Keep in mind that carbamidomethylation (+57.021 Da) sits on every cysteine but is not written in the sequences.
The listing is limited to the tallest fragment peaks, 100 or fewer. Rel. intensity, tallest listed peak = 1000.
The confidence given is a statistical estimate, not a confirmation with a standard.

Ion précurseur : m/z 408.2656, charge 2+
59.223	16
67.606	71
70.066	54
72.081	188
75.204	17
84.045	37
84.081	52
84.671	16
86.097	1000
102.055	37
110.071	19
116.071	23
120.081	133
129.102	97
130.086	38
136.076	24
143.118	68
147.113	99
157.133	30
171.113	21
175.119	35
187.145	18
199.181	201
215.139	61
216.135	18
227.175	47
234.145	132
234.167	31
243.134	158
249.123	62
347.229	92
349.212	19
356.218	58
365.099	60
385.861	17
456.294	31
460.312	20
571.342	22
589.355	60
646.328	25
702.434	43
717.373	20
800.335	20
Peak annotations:
y1 +K 147.113
y2 +S 234.145
y3 +L 347.229
y4 +I 460.312
y5 +E 589.355
y6 +L 702.434
b2 +LL 227.175
b3 +E 356.218
y1-H2O 129.102
y1-NH3 130.086
y2-H2O 216.135
y5-H2O 571.342
a2 199.181
int(LE-CO) 215.139
int(LE) 243.134
immonium E-H2O 84.045
immonium K-NH3 84.081
immonium L/I 86.097
immonium E 102.055
Candidate: LLEILSK (secure)
Molecular formula: C38H70N8O11
Monoisotopic mass: 814.5164 Da
Intensity explained: 69%
Bonds covered: 6 of 6
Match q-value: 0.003
Order taken from the database: none

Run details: Digestion was done with trypsin. The peptide ions were fragmented by HCD; the mass spectrometer was Q Exactive.